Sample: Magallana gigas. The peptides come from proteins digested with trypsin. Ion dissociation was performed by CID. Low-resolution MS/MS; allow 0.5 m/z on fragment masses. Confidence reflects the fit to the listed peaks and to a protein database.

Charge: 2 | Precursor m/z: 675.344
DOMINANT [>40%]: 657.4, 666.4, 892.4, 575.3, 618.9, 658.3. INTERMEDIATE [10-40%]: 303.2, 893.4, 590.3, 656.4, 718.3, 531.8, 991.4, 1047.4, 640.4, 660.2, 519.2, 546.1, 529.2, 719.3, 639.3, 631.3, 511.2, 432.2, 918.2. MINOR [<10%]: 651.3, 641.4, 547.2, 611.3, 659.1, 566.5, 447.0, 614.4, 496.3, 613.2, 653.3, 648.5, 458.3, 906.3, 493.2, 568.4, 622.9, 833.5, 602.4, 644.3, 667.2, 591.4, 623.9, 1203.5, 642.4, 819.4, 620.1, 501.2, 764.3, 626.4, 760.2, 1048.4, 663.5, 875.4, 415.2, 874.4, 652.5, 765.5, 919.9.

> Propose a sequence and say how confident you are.
#1 LSSAVC[Propionamide]QATDRK, probability 90%

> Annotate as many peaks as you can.
303.2 y2, 519.2 y4, 590.3 y5, 718.3 y6, 892.4 y7, 447.0 y7++, 991.4 y8, 496.3 y8++, 531.8 y9++, 575.3 y10++, 618.9 y11++, 458.3 b5, 760.2 b7, 1047.4 b10, 1203.5 b11, 501.2 y4-H2O, 874.4 y7-H2O, 875.4 y7-NH3, 666.4 parent-H2O++, 591.4 y5 13C, 893.4 y7 13C, 1048.4 b10 13C

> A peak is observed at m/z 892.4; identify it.
The signal at m/z 892.4 is annotated y7: the last 7 residues (CQATDRK), charge 1+.

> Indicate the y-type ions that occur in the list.
y2, y4, y5, y6, y7, y8, y9, y10 and y11.